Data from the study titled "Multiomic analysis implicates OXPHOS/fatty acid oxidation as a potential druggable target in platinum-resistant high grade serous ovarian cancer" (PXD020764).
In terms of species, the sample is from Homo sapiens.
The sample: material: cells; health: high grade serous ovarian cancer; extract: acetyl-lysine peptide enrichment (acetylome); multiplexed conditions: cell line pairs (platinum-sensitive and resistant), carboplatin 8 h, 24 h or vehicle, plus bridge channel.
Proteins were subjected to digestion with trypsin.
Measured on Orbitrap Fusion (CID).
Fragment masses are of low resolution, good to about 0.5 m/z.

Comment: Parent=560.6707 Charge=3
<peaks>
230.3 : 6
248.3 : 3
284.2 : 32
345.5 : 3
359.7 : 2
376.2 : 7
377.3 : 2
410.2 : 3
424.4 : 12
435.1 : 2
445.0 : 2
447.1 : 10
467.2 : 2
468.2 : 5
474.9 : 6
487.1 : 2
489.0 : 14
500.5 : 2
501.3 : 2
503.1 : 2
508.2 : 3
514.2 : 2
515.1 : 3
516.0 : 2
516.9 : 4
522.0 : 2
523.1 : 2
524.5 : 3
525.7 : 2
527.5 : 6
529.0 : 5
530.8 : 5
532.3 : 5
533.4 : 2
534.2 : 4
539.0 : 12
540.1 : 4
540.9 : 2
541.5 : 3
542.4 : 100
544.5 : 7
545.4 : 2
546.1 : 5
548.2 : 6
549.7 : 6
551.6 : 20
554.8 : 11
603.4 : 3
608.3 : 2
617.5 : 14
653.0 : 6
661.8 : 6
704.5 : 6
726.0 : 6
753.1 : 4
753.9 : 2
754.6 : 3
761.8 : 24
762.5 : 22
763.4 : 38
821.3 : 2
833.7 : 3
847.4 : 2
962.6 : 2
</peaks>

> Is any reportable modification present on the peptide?
Affirmative: a TMT 6/10/11-plex tag on the N-terminus, a TMT 6/10/11-plex tag on K1, acetylation on K6 and a TMT 6/10/11-plex tag on K8.

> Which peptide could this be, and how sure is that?
(tmt)-K(tmt)MEESK(ac)AK(tmt) [99%]

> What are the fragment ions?
376.2 = y1 +K(tmt), 447.1 = y2 +A, 704.5 = y4 +SK(ac), 833.7 = y5 +E, 962.6 = y6 +E, 424.4 = b3++ +(tmt)-K(tmt)ME, 489.0 = b4++ +E, 532.3 = b5++ +S, 653.0 = b7++ +K(ac)A, 617.5 = y3 or b6++, 554.8 = prec-H2O+++, 377.3 = y1 isotope

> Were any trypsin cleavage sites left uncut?
Missed cleavage count: 1; located after K1.